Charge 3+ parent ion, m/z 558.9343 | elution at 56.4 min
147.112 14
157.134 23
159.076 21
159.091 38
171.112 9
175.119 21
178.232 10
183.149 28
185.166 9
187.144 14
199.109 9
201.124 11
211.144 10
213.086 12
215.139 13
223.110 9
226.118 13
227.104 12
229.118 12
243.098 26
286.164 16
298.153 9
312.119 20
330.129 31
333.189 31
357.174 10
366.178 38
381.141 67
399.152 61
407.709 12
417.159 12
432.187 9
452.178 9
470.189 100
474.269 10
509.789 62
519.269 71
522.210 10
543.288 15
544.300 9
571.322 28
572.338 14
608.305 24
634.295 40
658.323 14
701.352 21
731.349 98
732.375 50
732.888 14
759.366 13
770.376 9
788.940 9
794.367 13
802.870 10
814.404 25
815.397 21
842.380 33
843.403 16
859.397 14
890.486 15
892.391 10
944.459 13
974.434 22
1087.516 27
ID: ASDWKLDQPDWTGR [0.99]
Mods: none
Theoretical neutral mass: 1673.7798 Da
Share of listed intensity explained: 32%
Organism: Mus musculus
Order not shown by the fragments: A1-S2, D3-W4, D7-Q8, T12-G13
Interpreted peaks: 159.076: b2, 159.091: Imm-W, 175.119: y1, 333.189: y3, 357.174: y6-H2O++, 366.178: y6++, 519.269: y4, 608.305: y10++, 634.295: y5, 731.349: y6, 842.380: y7-NH3, 974.434: y8, 1087.516: y9

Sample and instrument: Species sampled: Mus musculus. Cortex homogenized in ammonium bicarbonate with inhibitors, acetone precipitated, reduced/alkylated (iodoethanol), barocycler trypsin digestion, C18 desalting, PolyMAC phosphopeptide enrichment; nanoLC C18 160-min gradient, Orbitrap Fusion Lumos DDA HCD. Experimental condition: strain: C57; material: sensorimotor cortex homogenate; treatment: monomeric alpha-synuclein (control); time: 3 months post-injection; extract: phosphopeptide enrichment (PolyMAC). Cleaved with trypsin. Instrument used: Orbitrap Fusion Lumos. Fragmentation used: HCD.